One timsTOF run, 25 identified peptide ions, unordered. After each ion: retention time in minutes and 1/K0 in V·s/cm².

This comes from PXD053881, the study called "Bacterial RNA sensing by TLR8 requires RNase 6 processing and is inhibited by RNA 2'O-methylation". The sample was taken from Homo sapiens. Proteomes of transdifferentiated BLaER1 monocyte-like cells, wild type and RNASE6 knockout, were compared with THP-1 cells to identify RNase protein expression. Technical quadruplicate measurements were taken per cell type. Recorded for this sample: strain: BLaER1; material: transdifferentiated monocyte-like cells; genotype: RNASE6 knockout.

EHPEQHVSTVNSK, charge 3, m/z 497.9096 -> 1/K0 0.770, RT 3.0 min
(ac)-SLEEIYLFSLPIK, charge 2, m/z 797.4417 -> 1/K0 1.033, RT 93.6 min
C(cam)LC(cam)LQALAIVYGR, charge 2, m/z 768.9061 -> 1/K0 1.041, RT 83.5 min
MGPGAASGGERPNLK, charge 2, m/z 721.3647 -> 1/K0 1.008, RT 13.4 min
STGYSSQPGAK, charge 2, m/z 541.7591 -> 1/K0 0.847, RT 6.2 min
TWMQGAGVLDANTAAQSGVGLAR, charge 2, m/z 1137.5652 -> 1/K0 1.222, RT 72.3 min
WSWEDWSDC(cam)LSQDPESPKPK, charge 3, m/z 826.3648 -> 1/K0 0.978, RT 77.3 min
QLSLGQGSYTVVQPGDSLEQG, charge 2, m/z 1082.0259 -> 1/K0 1.240, RT 72.9 min
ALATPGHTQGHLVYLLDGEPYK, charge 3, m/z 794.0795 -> 1/K0 0.946, RT 59.3 min
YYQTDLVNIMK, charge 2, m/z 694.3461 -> 1/K0 0.963, RT 65.4 min
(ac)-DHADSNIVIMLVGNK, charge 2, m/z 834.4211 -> 1/K0 1.050, RT 77.4 min
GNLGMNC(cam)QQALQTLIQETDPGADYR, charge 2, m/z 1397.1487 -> 1/K0 1.381, RT 85.8 min
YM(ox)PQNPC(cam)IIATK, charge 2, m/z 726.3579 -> 1/K0 0.977, RT 33.4 min
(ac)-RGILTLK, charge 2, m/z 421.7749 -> 1/K0 0.785, RT 31.7 min
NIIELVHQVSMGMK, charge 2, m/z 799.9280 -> 1/K0 1.097, RT 79.4 min
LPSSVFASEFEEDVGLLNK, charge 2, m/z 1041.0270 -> 1/K0 1.207, RT 87.9 min
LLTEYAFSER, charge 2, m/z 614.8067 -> 1/K0 0.913, RT 52.4 min
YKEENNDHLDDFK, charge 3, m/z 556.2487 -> 1/K0 0.829, RT 14.6 min
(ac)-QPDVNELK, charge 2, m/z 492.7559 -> 1/K0 0.839, RT 11.5 min
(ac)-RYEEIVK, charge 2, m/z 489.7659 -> 1/K0 0.868, RT 21.7 min
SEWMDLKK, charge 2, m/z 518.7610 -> 1/K0 0.848, RT 25.5 min
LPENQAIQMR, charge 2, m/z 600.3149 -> 1/K0 0.880, RT 28.7 min
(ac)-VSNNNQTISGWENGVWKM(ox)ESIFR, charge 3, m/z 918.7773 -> 1/K0 0.991, RT 84.1 min
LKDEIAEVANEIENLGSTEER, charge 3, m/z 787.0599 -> 1/K0 0.931, RT 84.0 min
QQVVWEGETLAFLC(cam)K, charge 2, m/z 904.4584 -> 1/K0 1.129, RT 82.2 min